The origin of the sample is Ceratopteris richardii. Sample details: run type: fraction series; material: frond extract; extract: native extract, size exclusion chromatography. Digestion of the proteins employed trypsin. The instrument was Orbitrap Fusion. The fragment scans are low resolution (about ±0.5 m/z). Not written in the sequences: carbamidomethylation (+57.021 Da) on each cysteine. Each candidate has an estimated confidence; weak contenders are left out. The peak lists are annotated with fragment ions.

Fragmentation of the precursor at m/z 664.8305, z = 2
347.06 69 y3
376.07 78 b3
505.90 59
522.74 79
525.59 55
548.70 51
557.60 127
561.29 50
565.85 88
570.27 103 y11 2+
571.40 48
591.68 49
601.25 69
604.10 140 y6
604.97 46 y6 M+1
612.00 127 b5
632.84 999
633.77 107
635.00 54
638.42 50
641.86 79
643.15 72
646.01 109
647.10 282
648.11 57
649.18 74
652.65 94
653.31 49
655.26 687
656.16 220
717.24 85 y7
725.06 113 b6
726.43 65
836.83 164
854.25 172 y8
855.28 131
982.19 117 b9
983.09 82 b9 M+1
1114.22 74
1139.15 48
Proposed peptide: (ac)-M(ox)EGVHIAADVTK
Match confidence: high
Modified residues: acetylation on the N-terminus and oxidation on M1; Precursor error: +1.7 ppm; Explained intensity: 22%; Cleavages seen: 6 of 11; From protein: Cysteine synthase (KP509_26G035600, A0A8T2RMB2); Position in protein: 1-12; Order taken from the database: E2-G3, A7-D9, V10-K12